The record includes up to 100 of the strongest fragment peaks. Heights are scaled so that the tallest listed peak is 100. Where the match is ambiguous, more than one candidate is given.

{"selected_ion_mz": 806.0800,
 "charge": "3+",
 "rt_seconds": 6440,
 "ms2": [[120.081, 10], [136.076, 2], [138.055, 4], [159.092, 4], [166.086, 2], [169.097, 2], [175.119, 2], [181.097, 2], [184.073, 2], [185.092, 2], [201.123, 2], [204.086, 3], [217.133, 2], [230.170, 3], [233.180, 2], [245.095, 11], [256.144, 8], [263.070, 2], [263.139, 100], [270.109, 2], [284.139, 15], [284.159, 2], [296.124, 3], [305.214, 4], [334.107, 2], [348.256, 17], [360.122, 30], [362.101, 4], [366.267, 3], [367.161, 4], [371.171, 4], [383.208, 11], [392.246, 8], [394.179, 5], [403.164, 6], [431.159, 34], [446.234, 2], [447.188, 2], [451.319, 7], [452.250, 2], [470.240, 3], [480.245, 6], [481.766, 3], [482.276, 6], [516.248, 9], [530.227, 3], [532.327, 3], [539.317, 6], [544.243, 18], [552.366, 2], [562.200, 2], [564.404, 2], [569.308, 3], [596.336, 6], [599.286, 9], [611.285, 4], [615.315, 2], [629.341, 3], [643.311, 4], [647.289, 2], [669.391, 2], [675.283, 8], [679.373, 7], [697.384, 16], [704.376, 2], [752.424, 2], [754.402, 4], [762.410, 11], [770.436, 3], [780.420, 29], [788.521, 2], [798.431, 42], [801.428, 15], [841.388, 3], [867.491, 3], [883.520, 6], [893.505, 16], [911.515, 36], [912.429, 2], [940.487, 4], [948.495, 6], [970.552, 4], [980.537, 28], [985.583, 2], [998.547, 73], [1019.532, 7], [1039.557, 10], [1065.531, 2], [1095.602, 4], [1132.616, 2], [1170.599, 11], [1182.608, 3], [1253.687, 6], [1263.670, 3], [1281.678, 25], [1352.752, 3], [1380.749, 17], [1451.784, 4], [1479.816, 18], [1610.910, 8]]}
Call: (tmtpro)-SFGTTISPWVVPM(ox)DALMPF (favoured, 80%); else (tmtpro)-SFGTTISPWVVP(ox)MDALMPF (outside chance, 15%)
Positional isomers that this scan does not fully resolve.
Organism: Rattus norvegicus; Measured neutral mass: 2415.218 Da
Marked peaks (first sequence): 120.081 (immonium F); 159.092 (immonium W); 166.086 (y1); 185.092 (int(SP)); 201.123 (int(IS)); 245.095 (int(PM(ox))); 256.144 (int(PW-CO)); 263.070 (int(M(ox)D)); 263.139 (y2); 284.139 (int(PW)); 305.214 (intact tag); 334.107 (int(M(ox)DA)); 360.122 (int(PM(ox)D)); 371.171 (int(SPW)); 383.208 (int(PWV)); 392.246 (b1); 394.179 (y3); 431.159 (int(PM(ox)DA)); 447.188 (int(M(ox)DAL)); 470.240 (int(SPWV)); 482.276 (int(PWVV)); 539.317 (b2); 544.243 (int(PM(ox)DAL)); 596.336 (b3); 669.391 (a4); 675.283 (int(PM(ox)DALM)); 679.373 (b4-H2O); 697.384 (b4); 770.436 (a5); 780.420 (b5-H2O); 798.431 (b5); 883.520 (a6); 893.505 (b6-H2O); 911.515 (b6); 970.552 (a7); 980.537 (b7-H2O); 998.547 (b7); 1095.602 (b8); 1253.687 (a9); 1263.670 (b9-H2O); 1281.678 (b9); 1352.752 (a10); 1380.749 (b10); 1479.816 (b11)

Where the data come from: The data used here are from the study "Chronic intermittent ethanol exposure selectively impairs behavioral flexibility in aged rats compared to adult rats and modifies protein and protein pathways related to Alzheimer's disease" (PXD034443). Biological source: Rattus norvegicus. Experimental condition: material: hippocampus; time: aged (70 weeks old at start); tmt mix: ethanol gavage and water gavage rats; fraction: 18. Protease: trypsin. Note that the instrument was Q Exactive HF.